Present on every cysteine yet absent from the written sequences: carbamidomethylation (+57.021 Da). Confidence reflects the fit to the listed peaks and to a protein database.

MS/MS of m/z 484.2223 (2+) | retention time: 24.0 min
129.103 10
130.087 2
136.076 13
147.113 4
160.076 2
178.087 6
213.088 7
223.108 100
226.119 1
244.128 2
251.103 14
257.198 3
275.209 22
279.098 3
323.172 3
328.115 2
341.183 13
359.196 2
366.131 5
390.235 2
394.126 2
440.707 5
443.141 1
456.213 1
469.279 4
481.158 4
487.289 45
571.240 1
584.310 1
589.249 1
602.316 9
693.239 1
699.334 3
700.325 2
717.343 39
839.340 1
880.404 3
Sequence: SYDDPDKK - 99%
Modifications: none | Molecular formula: C41H62N10O17 | Precursor error: +0.6 ppm | Matched intensity: 94% | Cleavages seen: 7 of 7 | Protein match: Intraflagellar transport protein 70B (IFT70B, Q8N4P2) | Protein's organism: Homo sapiens | Precursor neutral mass: 966.430 Da
Marked peaks: 223.11 -> a2, 487.29 -> y4, 717.34 -> y6, 275.21 -> y2, 251.10 -> b2, 341.18 -> int PDK, 136.08 -> Imm-Y, 129.10 -> y1-H2O, 602.32 -> y5, 213.09 -> int DP, 440.71 -> y7^2, 366.13 -> b3, 469.28 -> y4-H2O, 481.16 -> b4, 147.11 -> y1, 257.20 -> y2-H2O, 699.33 -> y6-H2O, 279.10 -> int YD, 880.40 -> y7, 328.12 -> int DDP, 130.09 -> y1-NH3, 390.24 -> y3, 394.13 -> int YDD, 244.13 -> int DK, 456.21 -> int DPDK, 693.24 -> b6, 443.14 -> int DDPD, 584.31 -> y5-H2O

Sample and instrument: Sampled organism(s): Homo sapiens. Precursors were fragmented using HCD.